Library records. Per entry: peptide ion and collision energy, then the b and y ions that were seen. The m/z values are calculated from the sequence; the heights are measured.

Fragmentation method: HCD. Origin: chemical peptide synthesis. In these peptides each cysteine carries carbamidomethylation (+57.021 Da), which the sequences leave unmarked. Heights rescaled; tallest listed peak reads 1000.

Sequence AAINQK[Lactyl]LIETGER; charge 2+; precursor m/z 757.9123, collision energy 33
143.081/67 <b2>
175.119/154 <y1>
256.166/130 <b3>
304.162/17 <y2>
361.183/166 <y3>
370.208/88 <b4>
462.231/404 <y4>
498.267/917 <b5>
509.282/11 <y8²⁺>
573.312/14 <y9²⁺>
591.273/657 <y5>
698.383/87 <b6>
704.357/740 <y6>
811.467/30 <b7>
817.441/1000 <y7>
924.551/18 <b8>
1017.557/808 <y8>
1145.616/386 <y9>
1259.659/618 <y10>
1372.743/66 <y11>

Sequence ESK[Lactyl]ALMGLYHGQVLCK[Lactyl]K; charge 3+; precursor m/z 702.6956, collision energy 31
147.113/1000 <y1>
217.082/102 <b2>
301.163/63 <b5²⁺>
347.229/938 <y2>
366.683/89 <b6²⁺>
417.198/657 <b3>
488.235/453 <b4>
601.797/76 <b10²⁺>
602.811/341 <y9²⁺>
732.360/171 <b6>
845.444/160 <y14²⁺>
1259.609/49 <b11>

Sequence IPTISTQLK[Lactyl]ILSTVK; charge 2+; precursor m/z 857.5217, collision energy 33
147.113/397 <y1>
211.144/438 <b2>
246.181/155 <y2>
312.192/762 <b3>
347.229/192 <y3>
434.261/363 <y4>
547.345/331 <y5>
660.429/247 <y6>
800.980/208 <y14²⁺>
860.545/247 <y7>
973.629/332 <y8>
1054.614/264 <b9>
1101.688/204 <y9>
1202.735/393 <y10>
1289.767/1000 <y11>
1402.852/226 <y12>
1503.899/321 <y13>

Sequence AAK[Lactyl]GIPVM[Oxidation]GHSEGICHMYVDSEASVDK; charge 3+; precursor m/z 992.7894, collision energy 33
147.113/191 <y1>
343.198/410 <b3>
400.219/938 <b4>
448.240/226 <y4>
513.303/230 <b5>
735.352/399 <y7>
1229.545/1000 <b22²⁺>

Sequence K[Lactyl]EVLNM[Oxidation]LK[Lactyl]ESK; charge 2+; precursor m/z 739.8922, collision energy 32
147.113/1000 <y1>
234.145/129 <y2>
330.166/395 <b2>
363.187/321 <y3>
402.202/147 <b6²⁺>
412.215/51 <y6²⁺>
429.234/375 <b3>
525.779/43 <y8²⁺>
542.318/146 <b4>
563.304/208 <y4>
676.388/180 <y5>
803.397/33 <b6>
823.423/47 <y6>
916.481/17 <b7>
937.466/297 <y7>
1050.550/107 <y8>
1149.618/140 <y9>
1332.672/28 <b10>

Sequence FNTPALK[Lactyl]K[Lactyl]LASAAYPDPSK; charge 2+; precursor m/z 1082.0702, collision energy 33
147.113/118 <y1>
234.145/75 <y2>
262.119/350 <b2>
331.198/1000 <y3>
363.166/146 <b3>
446.225/54 <y4>
531.256/52 <b5>
543.277/956 <y5>
644.340/53 <b6>
706.341/318 <y6>
777.378/184 <y7>
848.415/123 <y8>
935.447/295 <y9>
951.515/38 <y17²⁺>
1006.484/408 <y10>
1119.568/387 <y11>
1319.684/283 <y12>
1519.800/231 <y13>
1632.884/73 <y14>
1703.921/45 <y15>
1800.974/74 <y16>

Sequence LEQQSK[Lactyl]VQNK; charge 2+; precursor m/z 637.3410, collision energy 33
147.113/218 <y1>
243.134/1000 <b2>
261.156/553 <y2>
389.214/510 <y3>
488.283/404 <y4>
507.267/867 <b8²⁺>
688.399/258 <y5>
775.431/953 <y6>
903.489/385 <y7>
1031.548/298 <y8>

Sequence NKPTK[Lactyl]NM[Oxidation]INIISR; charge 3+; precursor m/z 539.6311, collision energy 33
175.119/432 <y1>
221.126/65 <b4²⁺>
243.145/154 <b2>
262.151/171 <y2>
375.235/395 <y3>
378.206/81 <b6²⁺>
441.246/29 <b4>
451.724/127 <b7²⁺>
488.319/332 <y4>
588.824/26 <y9²⁺>
602.362/1000 <y5>
641.362/70 <b5>
687.874/96 <y11²⁺>
715.446/305 <y6>
755.405/122 <b6>
862.482/27 <y7>
902.440/108 <b7>
976.524/48 <y8>
1129.567/18 <b9>
1176.641/19 <y9>

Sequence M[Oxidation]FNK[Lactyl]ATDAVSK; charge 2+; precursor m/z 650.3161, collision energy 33
147.113/775 <y1>
234.145/1000 <y2>
295.111/553 <b2>
333.213/176 <y3>
404.250/263 <y4>
409.154/223 <b3>
519.277/217 <y5>
609.270/134 <b4>
620.325/650 <y6>
691.362/957 <y7>
891.478/500 <y8>
1005.521/714 <y9>
1152.589/106 <y10>

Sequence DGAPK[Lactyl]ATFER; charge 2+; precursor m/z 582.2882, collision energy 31
173.056/459 <b2>
175.119/230 <y1>
244.093/114 <b3>
312.161/6 <y5²⁺>
341.146/1 <b4>
357.177/31 <b7²⁺>
451.230/41 <y3>
460.745/1000 <y7²⁺>
496.264/29 <y8²⁺>
541.262/13 <b5>
552.278/97 <y4>
623.315/268 <y5>
823.431/99 <y6>
920.484/624 <y7>
989.457/3 <b9>
991.521/18 <y8>
1048.542/2 <y9>

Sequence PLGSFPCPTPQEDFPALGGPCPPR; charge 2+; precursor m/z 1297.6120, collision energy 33
175.119/348 <y1>
211.144/478 <b2>
268.166/611 <b3>
355.198/832 <b4>
369.224/384 <y3>
502.266/331 <b5>
683.329/317 <y6>
740.351/617 <y7>
819.391/221 <y15²⁺>
1021.525/967 <y10>
1168.593/1000 <y11>
1283.620/396 <y12>
1637.774/616 <y15>
1835.875/253 <y17>

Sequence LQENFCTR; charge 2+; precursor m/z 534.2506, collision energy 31
175.119/154 <y1>
242.150/441 <b2>
276.167/134 <y2>
292.136/29 <y4²⁺>
349.158/14 <y5²⁺>
371.193/47 <b3>
436.197/146 <y3>
477.709/21 <y7²⁺>
583.266/98 <y4>
632.304/11 <b5>
697.309/308 <y5>
792.334/1 <b6>
826.351/1000 <y6>
954.410/116 <y7>

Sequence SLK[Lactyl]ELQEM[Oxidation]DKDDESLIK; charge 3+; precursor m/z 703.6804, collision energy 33
147.113/916 <y1>
187.144/49 <y3²⁺>
201.123/1000 <b2>
260.197/454 <y2>
373.281/94 <y3>
401.239/648 <b3>
460.313/248 <y4>
530.282/128 <b4>
589.356/226 <y5>
605.287/89 <y10²⁺>
669.808/170 <y11²⁺>
703.329/434 <b11²⁺>
733.838/234 <y12²⁺>
790.380/946 <y13²⁺>
819.409/179 <y7>
854.901/682 <y14²⁺>
947.504/277 <y8>
954.959/788 <y15²⁺>
1062.531/293 <y9>
1162.530/125 <b9>
1209.567/99 <y10>
1338.609/187 <y11>
1466.668/83 <y12>
1579.752/57 <y13>